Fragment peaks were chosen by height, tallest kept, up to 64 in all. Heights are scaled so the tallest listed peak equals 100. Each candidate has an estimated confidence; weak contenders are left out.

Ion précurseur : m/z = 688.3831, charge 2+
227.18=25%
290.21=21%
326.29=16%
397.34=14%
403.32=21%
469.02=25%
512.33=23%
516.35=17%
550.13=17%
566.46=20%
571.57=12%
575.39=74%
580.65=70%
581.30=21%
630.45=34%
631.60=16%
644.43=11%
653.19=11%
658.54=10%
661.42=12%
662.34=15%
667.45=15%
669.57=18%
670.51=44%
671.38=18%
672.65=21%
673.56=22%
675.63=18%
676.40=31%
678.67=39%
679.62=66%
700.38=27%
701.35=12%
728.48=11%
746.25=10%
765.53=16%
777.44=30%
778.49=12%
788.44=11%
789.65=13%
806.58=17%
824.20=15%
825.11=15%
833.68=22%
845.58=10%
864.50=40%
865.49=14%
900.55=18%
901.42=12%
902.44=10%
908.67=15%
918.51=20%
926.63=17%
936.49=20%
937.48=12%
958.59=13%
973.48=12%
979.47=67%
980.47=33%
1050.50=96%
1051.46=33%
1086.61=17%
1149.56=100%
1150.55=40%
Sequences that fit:
- ILVADSFNLLDR [very strong]
Chemical formula: C62H102N16O19 | Calculated mass: 1374.7507 Da | Precursor mass error: +0.7 ppm | Matched intensity: 54% | Cleavages seen: 9 of 11 | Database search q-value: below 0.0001
Peak annotations: 227.18 b2, 290.21 y2, 326.29 b3, 397.34 b4, 403.32 y3, 512.33 b5, 516.35 y4, 575.39 y10²⁺, 581.30 b6-H2O, 630.45 y5, 631.60 y5 M+1, 679.62 p-H2O²⁺, 728.48 b7-H2O, 777.44 y6, 778.49 y6 M+1, 864.50 y7, 865.49 y7 M+1, 973.48 b9, 979.47 y8, 980.47 y8 M+1, 1050.50 y9, 1051.46 y9 M+1, 1086.61 b10, 1149.56 y10, 1150.55 y10 M+1

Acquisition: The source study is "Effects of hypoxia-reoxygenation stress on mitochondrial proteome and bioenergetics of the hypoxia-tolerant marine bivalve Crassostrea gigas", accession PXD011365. Species of origin: Magallana gigas. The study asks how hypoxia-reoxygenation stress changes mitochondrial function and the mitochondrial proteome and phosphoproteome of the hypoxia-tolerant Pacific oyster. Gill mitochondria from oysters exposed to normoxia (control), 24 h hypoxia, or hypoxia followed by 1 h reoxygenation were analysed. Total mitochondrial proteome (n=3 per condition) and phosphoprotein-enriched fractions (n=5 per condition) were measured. Recorded for this sample: material: gill mitochondria; extract: phosphoprotein-enriched mitochondrial proteins. Protease used: trypsin. Low-resolution MS/MS; allow 0.5 m/z on fragment masses.